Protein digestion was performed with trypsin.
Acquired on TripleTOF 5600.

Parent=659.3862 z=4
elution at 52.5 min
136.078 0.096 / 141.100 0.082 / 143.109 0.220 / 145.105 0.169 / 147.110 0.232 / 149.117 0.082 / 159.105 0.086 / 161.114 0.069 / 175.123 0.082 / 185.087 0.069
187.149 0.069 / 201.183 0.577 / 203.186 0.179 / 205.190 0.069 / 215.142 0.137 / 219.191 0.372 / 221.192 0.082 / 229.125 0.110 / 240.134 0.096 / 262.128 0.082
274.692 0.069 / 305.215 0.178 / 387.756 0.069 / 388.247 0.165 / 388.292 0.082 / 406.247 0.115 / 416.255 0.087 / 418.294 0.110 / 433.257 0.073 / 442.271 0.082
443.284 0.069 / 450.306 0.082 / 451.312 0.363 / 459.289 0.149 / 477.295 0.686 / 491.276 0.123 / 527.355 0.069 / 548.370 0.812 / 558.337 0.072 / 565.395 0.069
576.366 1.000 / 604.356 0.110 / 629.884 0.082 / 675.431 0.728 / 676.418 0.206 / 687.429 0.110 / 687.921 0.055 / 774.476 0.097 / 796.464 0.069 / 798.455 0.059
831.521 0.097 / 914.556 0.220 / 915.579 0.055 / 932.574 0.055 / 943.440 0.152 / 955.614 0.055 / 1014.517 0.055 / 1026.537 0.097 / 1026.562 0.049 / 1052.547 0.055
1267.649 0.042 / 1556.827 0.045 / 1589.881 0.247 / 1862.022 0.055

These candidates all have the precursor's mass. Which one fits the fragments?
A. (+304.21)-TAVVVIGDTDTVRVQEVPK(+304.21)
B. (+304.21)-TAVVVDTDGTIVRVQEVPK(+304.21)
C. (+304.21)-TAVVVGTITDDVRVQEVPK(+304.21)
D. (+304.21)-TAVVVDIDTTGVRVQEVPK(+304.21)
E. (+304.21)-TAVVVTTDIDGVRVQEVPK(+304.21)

Answer: C

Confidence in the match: 99%
Interpreted peaks: 274.692 y2++, 451.312 y1, 459.289 b2-H2O, 477.295 b2, 548.370 y2, 576.366 b3, 629.884 y8++, 675.431 b4, 831.521 b6, 914.556 b7-H2O, 932.574 b7, 1589.881 y11